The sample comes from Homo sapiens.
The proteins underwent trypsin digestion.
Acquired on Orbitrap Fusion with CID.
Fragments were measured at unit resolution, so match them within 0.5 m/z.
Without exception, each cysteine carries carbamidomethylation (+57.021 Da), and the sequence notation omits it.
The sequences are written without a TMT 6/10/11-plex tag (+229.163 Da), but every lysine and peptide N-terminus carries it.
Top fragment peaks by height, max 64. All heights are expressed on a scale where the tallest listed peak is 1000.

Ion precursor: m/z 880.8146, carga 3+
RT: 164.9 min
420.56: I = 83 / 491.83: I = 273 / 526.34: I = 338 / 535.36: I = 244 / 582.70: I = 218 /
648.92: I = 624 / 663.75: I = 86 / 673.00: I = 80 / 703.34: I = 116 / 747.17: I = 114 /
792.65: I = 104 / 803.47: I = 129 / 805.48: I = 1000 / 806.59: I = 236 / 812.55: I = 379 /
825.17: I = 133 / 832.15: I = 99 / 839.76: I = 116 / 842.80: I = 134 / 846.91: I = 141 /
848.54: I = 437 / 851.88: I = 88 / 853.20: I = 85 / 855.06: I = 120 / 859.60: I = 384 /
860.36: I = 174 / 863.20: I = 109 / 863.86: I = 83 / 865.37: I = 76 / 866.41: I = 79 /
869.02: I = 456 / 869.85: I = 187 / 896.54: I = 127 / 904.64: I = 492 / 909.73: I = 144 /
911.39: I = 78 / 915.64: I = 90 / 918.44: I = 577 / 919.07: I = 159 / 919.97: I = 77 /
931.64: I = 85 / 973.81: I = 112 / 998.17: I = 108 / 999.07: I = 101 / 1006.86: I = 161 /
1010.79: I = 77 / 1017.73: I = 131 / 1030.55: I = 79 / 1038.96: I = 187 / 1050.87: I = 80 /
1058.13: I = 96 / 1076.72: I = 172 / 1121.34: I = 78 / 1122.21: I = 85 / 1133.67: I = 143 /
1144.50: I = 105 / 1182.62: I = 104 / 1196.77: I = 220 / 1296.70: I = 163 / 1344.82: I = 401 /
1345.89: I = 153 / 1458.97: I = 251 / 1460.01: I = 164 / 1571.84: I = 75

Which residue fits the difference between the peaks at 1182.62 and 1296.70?
The two peaks differ by 114.08; this matches asparagine (N), residue mass 114.04.

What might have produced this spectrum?
PGFATHAASINPTELVPYGLSLR
Conf.: confident
Competing matches: nothing close

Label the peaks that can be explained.
491.83 is b8++, 535.36 is b9++, 648.92 is b11++, 673.00 is y12++, 703.34 is b5, 803.47 is b14-H2O++, 805.48 is y7, 806.59 is y7 13C, 812.55 is b14++, 865.37 is y16++, 869.02 is b15++, 904.64 is y8, 909.73 is b16-H2O++, 911.39 is b7, 918.44 is b16++, 1017.73 is y9, 1133.67 is b20++, 1182.62 is b10, 1296.70 is b11, 1344.82 is y12, 1345.89 is y12 13C, 1458.97 is y13, 1460.01 is y13 13C, 1571.84 is y14

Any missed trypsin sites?
There are none.

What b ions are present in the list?
b5, b7, b8, b9, b10, b11, b14, b15, b16 and b20.

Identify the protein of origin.
Integrin beta-4 (ITGB4, P16144), residues 801 to 823.

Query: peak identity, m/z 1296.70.
Identity of m/z 1296.70: b11 - the first 11 residues (PGFATHAASIN), charge 1+.